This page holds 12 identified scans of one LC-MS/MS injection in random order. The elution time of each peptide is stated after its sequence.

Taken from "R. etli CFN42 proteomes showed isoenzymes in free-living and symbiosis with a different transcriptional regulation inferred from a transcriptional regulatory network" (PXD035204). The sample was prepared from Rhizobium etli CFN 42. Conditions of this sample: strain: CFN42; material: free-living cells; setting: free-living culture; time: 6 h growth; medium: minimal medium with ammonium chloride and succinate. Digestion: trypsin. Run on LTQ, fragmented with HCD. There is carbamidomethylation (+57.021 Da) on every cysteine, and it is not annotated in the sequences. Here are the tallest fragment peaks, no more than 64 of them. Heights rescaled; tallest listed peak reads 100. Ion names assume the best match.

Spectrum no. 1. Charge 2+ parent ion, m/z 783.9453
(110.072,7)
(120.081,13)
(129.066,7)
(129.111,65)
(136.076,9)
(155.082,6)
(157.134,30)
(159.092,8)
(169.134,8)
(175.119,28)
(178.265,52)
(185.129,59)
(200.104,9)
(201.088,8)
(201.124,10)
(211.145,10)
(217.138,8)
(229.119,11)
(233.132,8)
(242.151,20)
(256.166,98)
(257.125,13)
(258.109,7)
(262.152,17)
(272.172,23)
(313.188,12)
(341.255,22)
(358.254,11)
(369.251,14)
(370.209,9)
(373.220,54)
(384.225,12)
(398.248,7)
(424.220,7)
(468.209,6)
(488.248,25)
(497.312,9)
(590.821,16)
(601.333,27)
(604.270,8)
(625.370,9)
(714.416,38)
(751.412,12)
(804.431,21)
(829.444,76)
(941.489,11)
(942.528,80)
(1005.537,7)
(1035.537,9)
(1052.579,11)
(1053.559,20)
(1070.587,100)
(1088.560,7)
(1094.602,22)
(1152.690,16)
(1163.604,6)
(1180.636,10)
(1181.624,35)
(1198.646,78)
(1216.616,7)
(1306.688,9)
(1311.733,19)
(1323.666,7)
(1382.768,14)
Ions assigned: a2 (157.134); y1 (175.119); b2 (185.129); LD-CO internal (201.124); LD internal (229.119); LQ internal (242.151); b3 (256.166); QQ internal (257.125); y2 (272.172); ALQ internal (313.188); a4 (341.255); b4 (369.251); LQQ internal (370.209); y3 (373.220); AALQ internal (384.225); y4 (488.248); b5 (497.312); y10-H2O 2+ (590.821); y5 (601.333); b6 (625.370); y6 (714.416); y7 (829.444); y8 (942.528); y9-H2O (1052.579); y9-NH3 (1053.559); y9 (1070.587); y10-H2O (1180.636); y10-NH3 (1181.624); y10 (1198.646); y11 (1311.733); y12 (1382.768)
Peptide: LAALQQLDLLDTPR
Estimated probability: 99%
RT: 157.0 min

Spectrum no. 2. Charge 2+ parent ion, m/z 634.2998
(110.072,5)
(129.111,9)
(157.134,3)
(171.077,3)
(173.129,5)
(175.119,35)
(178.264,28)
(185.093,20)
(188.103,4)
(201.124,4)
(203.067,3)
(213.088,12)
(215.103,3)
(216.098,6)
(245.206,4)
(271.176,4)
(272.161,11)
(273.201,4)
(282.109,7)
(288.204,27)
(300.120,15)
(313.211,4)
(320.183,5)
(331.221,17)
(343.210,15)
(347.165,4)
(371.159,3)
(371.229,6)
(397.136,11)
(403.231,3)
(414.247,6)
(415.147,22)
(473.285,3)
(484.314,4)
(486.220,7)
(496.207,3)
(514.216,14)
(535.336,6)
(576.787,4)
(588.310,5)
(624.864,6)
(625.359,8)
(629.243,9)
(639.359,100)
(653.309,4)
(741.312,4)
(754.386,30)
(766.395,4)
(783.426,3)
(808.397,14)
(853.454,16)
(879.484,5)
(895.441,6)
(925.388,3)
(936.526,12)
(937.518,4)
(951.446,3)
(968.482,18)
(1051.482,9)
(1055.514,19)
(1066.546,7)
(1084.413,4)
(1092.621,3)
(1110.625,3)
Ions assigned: y1 (175.119); a2 (185.093); SD internal (203.067); b2 (213.088); DV internal (215.103); b3-H2O (282.109); b3 (300.120); y6 2+ (320.183); y3 (343.210); b4-H2O (397.136); y4 (414.247); b4 (415.147); a5 (486.220); b5-H2O (496.207); b5 (514.216); y11 2+ (576.787); b6 (629.243); y6 (639.359); y7 (754.386); y8 (853.454); b9 (925.388); y9-NH3 (951.446); y9 (968.482); y10 (1055.514)
Peptide: DPSDVDPQAPAR
Estimated probability: 99%
RT: 51.9 min

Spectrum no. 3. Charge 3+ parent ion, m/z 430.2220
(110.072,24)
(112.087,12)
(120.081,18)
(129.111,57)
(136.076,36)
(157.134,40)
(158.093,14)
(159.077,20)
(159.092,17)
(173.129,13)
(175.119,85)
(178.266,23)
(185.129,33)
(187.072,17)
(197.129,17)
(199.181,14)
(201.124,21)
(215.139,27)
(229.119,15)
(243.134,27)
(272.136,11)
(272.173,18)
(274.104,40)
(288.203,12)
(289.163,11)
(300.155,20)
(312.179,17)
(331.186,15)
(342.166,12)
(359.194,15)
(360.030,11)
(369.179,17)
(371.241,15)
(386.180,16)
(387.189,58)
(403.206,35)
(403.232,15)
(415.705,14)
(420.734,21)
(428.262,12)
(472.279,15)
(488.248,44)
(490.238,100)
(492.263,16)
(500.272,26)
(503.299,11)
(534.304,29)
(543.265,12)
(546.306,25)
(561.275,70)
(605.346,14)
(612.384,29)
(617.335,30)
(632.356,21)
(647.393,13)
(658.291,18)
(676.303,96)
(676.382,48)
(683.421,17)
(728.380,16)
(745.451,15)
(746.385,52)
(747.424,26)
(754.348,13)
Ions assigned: imm(R-NH3) (112.087); y1-NH3 (158.093); a2 (173.129); y1 (175.119); b2 (201.124); y2-NH3 (272.136); SGE internal (274.104); y2 (289.163); GEL internal (300.155); a4 (359.194); b4-H2O (369.179); y3-NH3 (386.180); b4 (387.189); y3 (403.206); a5 (472.279); y4 (490.238); b5 (500.272); y5-H2O (543.265); y5 (561.275); y6-H2O (658.291); y6 (676.303); b7 (728.380)
Peptide: LSGELLDASNNR
Estimated probability: 99%
RT: 75.5 min

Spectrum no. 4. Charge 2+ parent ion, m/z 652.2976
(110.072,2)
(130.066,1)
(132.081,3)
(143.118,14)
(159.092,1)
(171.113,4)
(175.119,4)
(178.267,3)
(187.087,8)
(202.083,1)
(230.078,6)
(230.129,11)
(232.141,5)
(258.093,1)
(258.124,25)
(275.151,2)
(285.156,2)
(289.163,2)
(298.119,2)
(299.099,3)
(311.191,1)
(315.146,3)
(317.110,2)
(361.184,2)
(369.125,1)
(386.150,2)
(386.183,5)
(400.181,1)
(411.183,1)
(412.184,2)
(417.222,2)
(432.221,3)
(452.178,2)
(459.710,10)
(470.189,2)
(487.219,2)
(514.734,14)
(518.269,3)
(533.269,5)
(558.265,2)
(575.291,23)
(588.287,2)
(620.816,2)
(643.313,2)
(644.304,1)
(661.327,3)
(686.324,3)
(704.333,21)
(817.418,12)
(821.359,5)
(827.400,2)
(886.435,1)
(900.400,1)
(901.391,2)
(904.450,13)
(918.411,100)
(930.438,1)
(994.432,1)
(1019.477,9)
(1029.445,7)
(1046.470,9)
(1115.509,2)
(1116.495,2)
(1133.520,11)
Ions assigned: imm(W) (159.092); y1 (175.119); a2 (230.129); y2 (232.141); PC internal (258.093); b2 (258.124); WQ internal (315.146); y3 (361.184); QPC internal (386.150); b3 (386.183); y7 2+ (411.183); y4 (432.221); y8 2+ (459.710); y9-H2O 2+ (514.734); y5 (533.269); y6-H2O (643.313); y6-NH3 (644.304); y6 (661.327); y7 (821.359); y8-H2O (900.400); y8-NH3 (901.391); y8 (918.411); y9-NH3 (1029.445); y9 (1046.470)
Peptide: AWQPCQTAEGR
Estimated probability: 99%
Apparently also in the isolation window: GINDSLEGTQNR/2 at m/z 652.32, with b2 (171.113); b3 (285.156); y2 (289.163); b4 (400.181); y3 (417.222); b5 (487.219); y4 (518.269); y5 (575.291); y6 (704.333); y7 (817.418); y8 (904.450); y9 (1019.477); y10 (1133.520)
RT: 53.6 min

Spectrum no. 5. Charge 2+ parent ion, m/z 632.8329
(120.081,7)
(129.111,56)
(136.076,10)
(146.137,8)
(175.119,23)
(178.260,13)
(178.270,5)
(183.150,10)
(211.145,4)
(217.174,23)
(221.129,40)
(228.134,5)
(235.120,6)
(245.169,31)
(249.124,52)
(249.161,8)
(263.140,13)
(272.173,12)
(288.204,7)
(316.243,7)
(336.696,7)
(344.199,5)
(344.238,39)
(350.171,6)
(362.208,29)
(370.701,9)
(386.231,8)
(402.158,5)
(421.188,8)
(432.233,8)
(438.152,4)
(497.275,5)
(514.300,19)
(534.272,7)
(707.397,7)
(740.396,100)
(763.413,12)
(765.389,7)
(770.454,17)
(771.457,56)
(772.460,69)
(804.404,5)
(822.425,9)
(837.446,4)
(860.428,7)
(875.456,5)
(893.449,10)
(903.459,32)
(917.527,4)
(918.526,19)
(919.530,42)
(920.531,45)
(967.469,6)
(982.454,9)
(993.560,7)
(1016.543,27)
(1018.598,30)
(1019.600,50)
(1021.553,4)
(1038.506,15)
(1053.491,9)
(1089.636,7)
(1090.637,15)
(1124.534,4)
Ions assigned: imm(F) (120.081); imm(Y) (136.076); y1 (175.119); a2 (221.129); b2 (249.124); y2 (288.204); b3-H2O (344.199); b3 (362.208); y6 2+ (370.701); y4-NH3 (497.275); y4 (514.300); y6 (740.396); y7 (903.459); y8 (1016.543)
Peptide: TFLYPEPELR
Estimated probability: 99%
RT: 123.9 min

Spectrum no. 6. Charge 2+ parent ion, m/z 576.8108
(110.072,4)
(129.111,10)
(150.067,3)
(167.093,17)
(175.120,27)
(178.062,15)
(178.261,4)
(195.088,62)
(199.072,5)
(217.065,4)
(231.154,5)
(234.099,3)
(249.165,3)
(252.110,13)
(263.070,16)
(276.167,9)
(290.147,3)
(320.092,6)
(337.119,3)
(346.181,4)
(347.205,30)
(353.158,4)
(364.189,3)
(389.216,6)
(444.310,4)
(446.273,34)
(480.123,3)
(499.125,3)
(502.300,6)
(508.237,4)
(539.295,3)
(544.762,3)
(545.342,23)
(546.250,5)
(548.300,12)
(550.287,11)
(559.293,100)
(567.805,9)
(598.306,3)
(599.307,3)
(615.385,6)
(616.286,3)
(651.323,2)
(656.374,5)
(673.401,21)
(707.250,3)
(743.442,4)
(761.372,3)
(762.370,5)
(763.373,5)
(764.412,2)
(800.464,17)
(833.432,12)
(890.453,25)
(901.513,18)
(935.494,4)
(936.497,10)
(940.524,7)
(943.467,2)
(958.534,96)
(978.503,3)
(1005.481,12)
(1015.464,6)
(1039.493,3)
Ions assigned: imm(H) (110.072); a2 (167.093); y1 (175.120); b2 (195.088); b3-H2O (234.099); b3 (252.110); y2 (290.147); b4 (353.158); y3 (389.216); y4 (502.300); y10-H2O 2+ (539.295); y10 2+ (548.300); precursor-H2O 2+ (567.805); y5 (615.385); b7 (651.323); y6 (743.442); b8 (764.412); y7 (800.464); y8 (901.513); y9-H2O (940.524); y9 (958.534); b10 (978.503)
Peptide: GHGTGQLLVDR
Estimated probability: 99%
Apparently also in the isolation window: M(+15.99)DGCQVVATR/2 at m/z 576.76, with b2 (263.070); y2 (276.167); b3 (320.092); y3 (347.205); y4 (446.273); b4 (480.123); y5 (545.342); y6 (673.401); b6 (707.250); y7 (833.432); y8 (890.453); y9 (1005.481)
RT: 44.8 min

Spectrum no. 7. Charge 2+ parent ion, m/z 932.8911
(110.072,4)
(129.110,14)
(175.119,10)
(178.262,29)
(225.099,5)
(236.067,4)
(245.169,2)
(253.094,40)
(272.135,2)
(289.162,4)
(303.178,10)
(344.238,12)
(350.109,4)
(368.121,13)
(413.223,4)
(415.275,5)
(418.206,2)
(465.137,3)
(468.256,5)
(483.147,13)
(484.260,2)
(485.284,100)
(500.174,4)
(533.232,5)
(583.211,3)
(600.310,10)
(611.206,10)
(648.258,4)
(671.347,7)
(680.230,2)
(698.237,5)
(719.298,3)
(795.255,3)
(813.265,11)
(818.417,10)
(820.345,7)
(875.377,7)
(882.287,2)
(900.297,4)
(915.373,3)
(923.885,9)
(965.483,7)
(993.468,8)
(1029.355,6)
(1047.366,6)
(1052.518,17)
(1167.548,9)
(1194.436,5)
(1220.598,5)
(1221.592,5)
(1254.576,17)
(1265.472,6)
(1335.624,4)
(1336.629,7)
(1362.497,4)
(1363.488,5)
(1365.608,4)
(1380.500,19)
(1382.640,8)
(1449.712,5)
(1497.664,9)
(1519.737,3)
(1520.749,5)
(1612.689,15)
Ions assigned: imm(H) (110.072); y1 (175.119); a2 (225.099); b2 (253.094); y2-NH3 (272.135); y2 (289.162); b3-H2O (350.109); b3 (368.121); b4-H2O (465.137); y4-NH3 (468.256); b4 (483.147); y4 (485.284); a5 (583.211); y5 (600.310); b5 (611.206); y6 (671.347); b6-H2O (680.230); b6 (698.237); b7-H2O (795.255); b7 (813.265); y7 (818.417); y15 2+ (875.377); b8-H2O (882.287); b8 (900.297); precursor-H2O 2+ (923.885); y8 (965.483); b9-H2O (1029.355); b9 (1047.366); y9 (1052.518); y10 (1167.548); b10 (1194.436); y11 (1254.576); b11 (1265.472); b12-H2O (1362.497); y12-NH3 (1365.608); b12 (1380.500); y12 (1382.640); y13 (1497.664); y14 (1612.689)
Peptide: DHDDQSDSFFADPVNR
Estimated probability: 99%
RT: 105.2 min

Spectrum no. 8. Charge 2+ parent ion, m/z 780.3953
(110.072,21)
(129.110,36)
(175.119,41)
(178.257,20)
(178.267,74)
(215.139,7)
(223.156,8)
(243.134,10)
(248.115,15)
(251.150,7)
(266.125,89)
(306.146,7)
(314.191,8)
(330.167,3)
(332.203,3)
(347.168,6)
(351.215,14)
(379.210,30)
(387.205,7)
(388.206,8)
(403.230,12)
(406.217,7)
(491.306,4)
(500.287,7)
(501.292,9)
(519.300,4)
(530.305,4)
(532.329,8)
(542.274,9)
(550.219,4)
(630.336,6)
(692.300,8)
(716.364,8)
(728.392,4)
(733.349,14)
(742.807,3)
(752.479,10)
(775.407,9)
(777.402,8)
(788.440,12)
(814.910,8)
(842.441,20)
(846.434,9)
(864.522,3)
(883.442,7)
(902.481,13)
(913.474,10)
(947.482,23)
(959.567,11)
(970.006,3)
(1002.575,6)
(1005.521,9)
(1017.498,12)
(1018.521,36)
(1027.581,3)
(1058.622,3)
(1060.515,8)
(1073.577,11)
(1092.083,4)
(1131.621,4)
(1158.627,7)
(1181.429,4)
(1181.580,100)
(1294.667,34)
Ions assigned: imm(H) (110.072); y1 (175.119); TI internal (215.139); HI-CO internal (223.156); b3-H2O (248.115); HI internal (251.150); b3 (266.125); y3 (347.168); a4 (351.215); b4 (379.210); b5 (542.274); y13 2+ (716.364); y7 (733.349); y8 (846.434); y9 (947.482); y10 (1018.521); y11 (1181.580); y12 (1294.667)
Peptide: GAHIYATISAVEGDR
Estimated probability: 99%
RT: 90.5 min

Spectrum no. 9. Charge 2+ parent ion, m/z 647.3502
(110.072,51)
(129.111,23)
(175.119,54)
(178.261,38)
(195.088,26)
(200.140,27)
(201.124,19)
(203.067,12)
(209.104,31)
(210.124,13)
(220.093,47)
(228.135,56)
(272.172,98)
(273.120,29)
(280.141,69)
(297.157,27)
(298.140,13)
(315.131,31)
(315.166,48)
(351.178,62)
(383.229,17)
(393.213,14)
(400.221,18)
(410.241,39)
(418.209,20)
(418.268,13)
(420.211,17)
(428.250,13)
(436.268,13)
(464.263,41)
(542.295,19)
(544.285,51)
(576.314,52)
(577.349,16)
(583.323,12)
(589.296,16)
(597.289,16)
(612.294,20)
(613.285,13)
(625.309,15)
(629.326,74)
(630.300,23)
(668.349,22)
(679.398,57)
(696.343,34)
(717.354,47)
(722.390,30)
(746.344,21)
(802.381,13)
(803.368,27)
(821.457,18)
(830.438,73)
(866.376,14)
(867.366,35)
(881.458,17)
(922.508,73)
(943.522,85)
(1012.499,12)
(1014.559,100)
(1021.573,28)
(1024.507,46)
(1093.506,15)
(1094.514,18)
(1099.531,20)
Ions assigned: imm(H) (110.072); y1 (175.119); y2 (272.172); b3 (280.141); b4 (351.178); a5 (436.268); b5 (464.263); y10 2+ (576.314); b6 (577.349); y5 (589.296); y6 (717.354); y7 (830.438); y8 (943.522); y9 (1014.559)
Peptide: AAHALIQTSEPR
Estimated probability: 99%
RT: 43.9 min

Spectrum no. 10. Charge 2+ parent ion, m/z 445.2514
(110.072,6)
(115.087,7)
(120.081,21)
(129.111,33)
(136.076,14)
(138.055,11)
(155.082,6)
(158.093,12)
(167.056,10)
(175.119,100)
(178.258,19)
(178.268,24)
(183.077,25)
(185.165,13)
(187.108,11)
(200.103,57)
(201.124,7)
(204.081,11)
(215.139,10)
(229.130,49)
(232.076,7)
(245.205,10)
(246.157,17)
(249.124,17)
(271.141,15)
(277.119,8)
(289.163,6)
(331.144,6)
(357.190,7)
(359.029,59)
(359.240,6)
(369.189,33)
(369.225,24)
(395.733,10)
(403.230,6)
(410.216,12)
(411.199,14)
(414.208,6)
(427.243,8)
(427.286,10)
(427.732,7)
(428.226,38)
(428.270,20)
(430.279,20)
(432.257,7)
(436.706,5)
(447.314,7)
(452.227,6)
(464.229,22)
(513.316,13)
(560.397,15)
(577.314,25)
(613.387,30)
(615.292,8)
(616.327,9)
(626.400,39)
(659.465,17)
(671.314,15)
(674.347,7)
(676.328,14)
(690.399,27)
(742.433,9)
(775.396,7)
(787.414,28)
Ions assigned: y1-NH3 (158.093); y1 (175.119); b2-NH3 (183.077); b2 (200.103); y2-NH3 (229.130); y2 (246.157); y5 2+ (289.163); y3 (359.240); y4 (430.279); y5-CH4SO (513.316); y5 (577.314); y6-CH4SO (626.400); y6 (690.399)
Peptide: AQLM(+15.99)ALAR
Estimated probability: 99%
RT: 52.5 min

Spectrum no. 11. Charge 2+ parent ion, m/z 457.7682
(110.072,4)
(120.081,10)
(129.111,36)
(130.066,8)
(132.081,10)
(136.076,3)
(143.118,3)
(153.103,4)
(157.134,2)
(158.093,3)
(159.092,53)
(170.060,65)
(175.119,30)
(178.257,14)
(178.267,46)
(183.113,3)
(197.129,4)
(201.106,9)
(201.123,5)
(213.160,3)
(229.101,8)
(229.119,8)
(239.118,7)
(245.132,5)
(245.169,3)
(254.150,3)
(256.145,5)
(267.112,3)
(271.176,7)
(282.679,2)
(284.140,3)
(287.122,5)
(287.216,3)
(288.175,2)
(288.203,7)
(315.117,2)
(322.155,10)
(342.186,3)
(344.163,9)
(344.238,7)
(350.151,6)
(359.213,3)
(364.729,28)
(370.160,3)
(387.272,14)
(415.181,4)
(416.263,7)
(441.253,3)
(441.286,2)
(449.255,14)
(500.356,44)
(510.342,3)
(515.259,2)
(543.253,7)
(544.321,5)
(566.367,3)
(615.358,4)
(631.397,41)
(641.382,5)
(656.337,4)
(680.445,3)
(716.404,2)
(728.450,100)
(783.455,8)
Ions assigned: y1-NH3 (158.093); imm(W) (159.092); y1 (175.119); PM-CO internal (201.106); IV internal (213.160); PM internal (229.101); MI internal (245.132); a2 (256.145); y2-NH3 (271.176); b2 (284.140); y2 (288.203); PMI internal (342.186); y6 2+ (364.729); y3 (387.272); b3 (415.181); PMIV internal (441.253); precursor-NH3 2+ (449.255); y4 (500.356); y5 (631.397); y6 (728.450)
Peptide: WPMIVLR
Estimated probability: 99%
RT: 138.1 min

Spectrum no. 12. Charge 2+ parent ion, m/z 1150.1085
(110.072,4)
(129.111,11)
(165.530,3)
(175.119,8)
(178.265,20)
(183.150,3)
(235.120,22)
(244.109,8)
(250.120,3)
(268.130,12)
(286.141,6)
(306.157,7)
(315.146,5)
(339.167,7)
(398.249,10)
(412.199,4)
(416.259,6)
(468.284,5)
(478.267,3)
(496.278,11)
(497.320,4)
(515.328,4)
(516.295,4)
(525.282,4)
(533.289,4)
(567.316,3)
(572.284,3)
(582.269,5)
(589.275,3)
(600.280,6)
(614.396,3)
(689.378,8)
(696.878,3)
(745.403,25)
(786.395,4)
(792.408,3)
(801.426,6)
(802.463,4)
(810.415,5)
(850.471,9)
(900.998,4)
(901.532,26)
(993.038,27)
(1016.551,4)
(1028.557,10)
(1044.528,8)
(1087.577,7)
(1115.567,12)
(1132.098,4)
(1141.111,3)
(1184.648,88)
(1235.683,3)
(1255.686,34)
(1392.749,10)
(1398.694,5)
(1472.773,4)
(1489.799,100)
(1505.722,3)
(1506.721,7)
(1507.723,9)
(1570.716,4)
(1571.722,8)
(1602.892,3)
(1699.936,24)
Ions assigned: imm(H) (110.072); y1 (175.119); PH internal (235.120); b2 (244.109); PST-H2O internal (268.130); PST internal (286.141); PHA internal (306.157); b3 (315.146); b4 (412.199); PSTPI internal (496.278); PIPHA internal (516.295); y4 (533.289); a6 (572.284); b6-H2O (582.269); PHAPAD internal (589.275); b6 (600.280); y6 (689.378); y13 2+ (696.878); y14 2+ (745.403); b8-H2O (792.408); y7 (802.463); b8 (810.415); y16 2+ (850.471); y17 2+ (900.998); y8 (901.532); y19 2+ (993.038); y9 (1016.551); y20 2+ (1028.557); b10 (1044.528); a11 (1087.577); b11 (1115.567); precursor-H2O 2+ (1141.111); y11 (1184.648); y12 (1255.686); y13 (1392.749); b14 (1398.694); y14-NH3 (1472.773); y14 (1489.799); y15 (1602.892); y16 (1699.936)
Peptide: GWAPSTPIPHAPADVIGVMNLR
Estimated probability: 99%
RT: 159.1 min